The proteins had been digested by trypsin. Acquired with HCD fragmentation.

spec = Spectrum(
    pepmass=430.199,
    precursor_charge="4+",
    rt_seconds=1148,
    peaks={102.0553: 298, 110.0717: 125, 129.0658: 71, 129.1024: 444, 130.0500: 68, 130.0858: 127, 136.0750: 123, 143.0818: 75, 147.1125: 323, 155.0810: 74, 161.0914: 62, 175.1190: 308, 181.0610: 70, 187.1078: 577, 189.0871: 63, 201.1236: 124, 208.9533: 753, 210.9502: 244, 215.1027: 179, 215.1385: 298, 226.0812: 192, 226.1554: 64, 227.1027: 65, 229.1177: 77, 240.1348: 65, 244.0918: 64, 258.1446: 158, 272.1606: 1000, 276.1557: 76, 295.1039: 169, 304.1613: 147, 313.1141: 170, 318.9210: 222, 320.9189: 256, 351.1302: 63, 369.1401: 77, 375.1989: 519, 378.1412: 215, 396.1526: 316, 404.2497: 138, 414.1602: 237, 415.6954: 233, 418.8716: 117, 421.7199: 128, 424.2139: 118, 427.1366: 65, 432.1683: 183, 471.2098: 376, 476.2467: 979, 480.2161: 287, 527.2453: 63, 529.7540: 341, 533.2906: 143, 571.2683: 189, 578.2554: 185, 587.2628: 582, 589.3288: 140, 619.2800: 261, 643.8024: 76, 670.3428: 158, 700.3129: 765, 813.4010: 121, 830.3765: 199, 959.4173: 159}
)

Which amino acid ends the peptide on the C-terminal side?
Lysine, K.

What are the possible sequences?
ENSTLDVEC[+57.0215]HEKEK
How sure: 99%

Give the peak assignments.
147.11 (y1) | 276.16 (y2) | 404.25 (y3) | 533.29 (y4) | 670.34 (y5) | 830.38 (y6) | 415.70 (y6^2) | 959.42 (y7) | 480.22 (y7^2) | 529.75 (y8^2) | 587.26 (y9^2) | 643.80 (y10^2) | 244.09 (b2) | 432.17 (b4) | 129.10 (y1-18) | 130.09 (y1-17) | 258.14 (y2-18) | 471.21 (y7-18^2) | 578.26 (y9-18^2) | 226.08 (b2-18) | 313.11 (b3-18) | 414.16 (b4-18) | 527.25 (b5-18) | 102.06 (a1) | 427.14 (int(EC[+57.0215]H)) | 110.07 (imm(H))

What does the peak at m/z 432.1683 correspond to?
At m/z 432.1683 the ion is b4, which denotes the first 4 residues (ENST), charge 1+.

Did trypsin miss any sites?
1 skipped, after K12.